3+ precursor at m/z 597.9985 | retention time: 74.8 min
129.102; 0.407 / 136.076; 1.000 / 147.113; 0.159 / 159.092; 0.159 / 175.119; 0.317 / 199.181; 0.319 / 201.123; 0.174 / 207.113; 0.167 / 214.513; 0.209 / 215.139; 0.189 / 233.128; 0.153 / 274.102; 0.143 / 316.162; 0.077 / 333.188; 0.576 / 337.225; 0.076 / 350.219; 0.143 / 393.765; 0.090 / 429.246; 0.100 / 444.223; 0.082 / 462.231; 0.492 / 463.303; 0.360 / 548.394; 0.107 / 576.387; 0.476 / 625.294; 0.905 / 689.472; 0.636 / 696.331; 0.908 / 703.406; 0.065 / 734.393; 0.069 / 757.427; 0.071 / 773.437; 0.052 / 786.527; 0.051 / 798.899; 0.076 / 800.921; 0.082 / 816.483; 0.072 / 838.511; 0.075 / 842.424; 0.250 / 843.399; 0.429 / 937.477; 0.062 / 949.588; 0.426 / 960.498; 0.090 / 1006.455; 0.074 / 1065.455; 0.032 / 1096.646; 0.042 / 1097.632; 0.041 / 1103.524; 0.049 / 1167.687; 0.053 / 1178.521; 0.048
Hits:
  ILVHILPYFAYEGTR, probability 99%
Mods: none | Molecular formula: C87H130N20O21 | Calculated monoisotopic mass: 1790.9719 Da | Backbone bonds with an ion: 10 of 14 | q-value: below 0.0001 | Taxon: Mus musculus
Interpreted peaks:
immonium Y 136.076
y1 175.119
a2 199.181
y3-NH3 316.162
y3 333.188
internal LVH 350.219
b7 2+ 393.765
y4-H2O 444.223
y4 462.231
b4 463.303
a5 548.394
b5 576.387
y5 625.294
b6 689.472
y6 696.331
b7 786.527
y7 843.399
b8 949.588
y8 1006.455
b9 1096.646
y9 1103.524
b10 1167.687

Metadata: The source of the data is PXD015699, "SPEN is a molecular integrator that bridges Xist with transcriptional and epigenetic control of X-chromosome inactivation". The analysed material came from Mus musculus. Recorded for this sample: material: nuclear extract; extract: GFP-trap immunoprecipitate. Proteolysis: trypsin. The instrument in this experiment was Q Exactive HF-X; ions were fragmented by HCD.